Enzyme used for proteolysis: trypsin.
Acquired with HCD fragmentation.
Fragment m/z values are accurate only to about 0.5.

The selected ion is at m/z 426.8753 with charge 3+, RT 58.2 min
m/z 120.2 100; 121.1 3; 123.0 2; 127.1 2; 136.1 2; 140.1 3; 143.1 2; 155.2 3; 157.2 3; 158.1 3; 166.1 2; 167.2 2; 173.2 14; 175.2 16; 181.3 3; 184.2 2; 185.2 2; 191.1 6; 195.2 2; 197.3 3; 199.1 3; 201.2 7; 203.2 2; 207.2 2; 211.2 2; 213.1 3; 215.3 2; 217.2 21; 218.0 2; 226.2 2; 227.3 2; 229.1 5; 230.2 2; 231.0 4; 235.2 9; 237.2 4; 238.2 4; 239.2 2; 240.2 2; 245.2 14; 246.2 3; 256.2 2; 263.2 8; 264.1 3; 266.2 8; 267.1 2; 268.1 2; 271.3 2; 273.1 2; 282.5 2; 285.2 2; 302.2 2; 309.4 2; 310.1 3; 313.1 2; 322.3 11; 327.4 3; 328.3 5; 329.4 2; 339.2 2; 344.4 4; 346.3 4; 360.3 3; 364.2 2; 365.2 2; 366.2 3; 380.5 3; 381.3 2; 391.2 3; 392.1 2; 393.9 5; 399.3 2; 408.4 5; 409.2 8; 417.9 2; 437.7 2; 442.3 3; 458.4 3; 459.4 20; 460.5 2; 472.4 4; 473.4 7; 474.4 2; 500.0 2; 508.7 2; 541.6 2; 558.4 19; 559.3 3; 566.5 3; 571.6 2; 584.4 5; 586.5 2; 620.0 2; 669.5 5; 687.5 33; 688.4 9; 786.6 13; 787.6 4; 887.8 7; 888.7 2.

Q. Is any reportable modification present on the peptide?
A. Negative.

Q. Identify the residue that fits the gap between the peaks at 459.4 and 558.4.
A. Peak-to-peak difference 99.0; matches valine (V), residue mass 99.1.

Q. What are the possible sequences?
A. FDETVEVHFR
Estimated confidence: 99%

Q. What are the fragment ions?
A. immonium F at 120.2; y5 at 687.5; y3 at 459.4; y4 at 558.4; y1 at 175.2; b2-H2O at 245.2; y6 at 786.6; y2 at 322.3; a2 at 235.2; y5 iso1 at 688.4; b2 at 263.2; y6^2 at 393.9; y6 iso1 at 787.6; y5^2 at 344.4; y4 iso1 at 559.3; y3-NH3 at 442.3; y9^2 at 566.5; y1-H2O at 157.2; y3 iso1 at 460.5

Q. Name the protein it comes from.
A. Large ribosomal subunit protein uL1 (rplA, Q9RSS8), residues 38 to 47.

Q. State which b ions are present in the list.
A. b2.